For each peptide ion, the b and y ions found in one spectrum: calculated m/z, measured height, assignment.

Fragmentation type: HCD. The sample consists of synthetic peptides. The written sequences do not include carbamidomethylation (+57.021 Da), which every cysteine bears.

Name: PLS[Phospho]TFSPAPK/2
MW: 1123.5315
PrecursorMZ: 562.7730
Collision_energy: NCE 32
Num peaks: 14
147.1128 13 y1
211.1441 28 b2
244.1656 100 y2
315.2027 6 y3
378.1425 11 b3
412.2554 29 y4
499.2875 22 y5
626.2585 2 b5
646.3559 16 y6
713.2906 3 b6
747.4036 20 y7
881.3804 4 b8
914.4019 19 y8
1027.4860 3 y9

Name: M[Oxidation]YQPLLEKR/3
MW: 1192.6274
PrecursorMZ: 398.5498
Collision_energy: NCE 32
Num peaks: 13
175.1190 57 y1
216.6319 1 y3++
273.1739 12 y4++
303.2139 72 y2
311.1060 8 b2
329.7159 5 y5++
378.2423 33 y6++
432.2565 80 y3
439.1646 22 b3
536.2173 2 b4
545.3406 100 y4
658.4246 28 y5
755.4774 27 y6

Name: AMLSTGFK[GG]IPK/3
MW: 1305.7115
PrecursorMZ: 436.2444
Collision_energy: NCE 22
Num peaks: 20
147.1128 4 y1
203.0849 38 b2
244.1656 37 y2
300.1974 4 y4++
316.1689 4 b3
357.2496 13 y3
373.7316 3 y5++
402.2423 8 y6++
403.2010 2 b4
452.7662 23 y7++
496.2822 37 y8++
552.8242 100 y9++
599.3875 19 y4
618.3445 18 y10++
708.3385 2 b7
746.4559 10 y5
803.4774 20 y6
904.5251 17 y7
950.4764 4 b8
991.5571 12 y8

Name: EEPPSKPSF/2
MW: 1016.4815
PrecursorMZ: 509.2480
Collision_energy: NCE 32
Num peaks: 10
166.0863 3 y1
253.1183 1 y2
259.0925 7 b2
331.6790 10 y6++
350.1711 8 y3
380.2054 100 y7++
478.2660 3 y4
565.2980 4 y5
662.3508 33 y6
759.4036 31 y7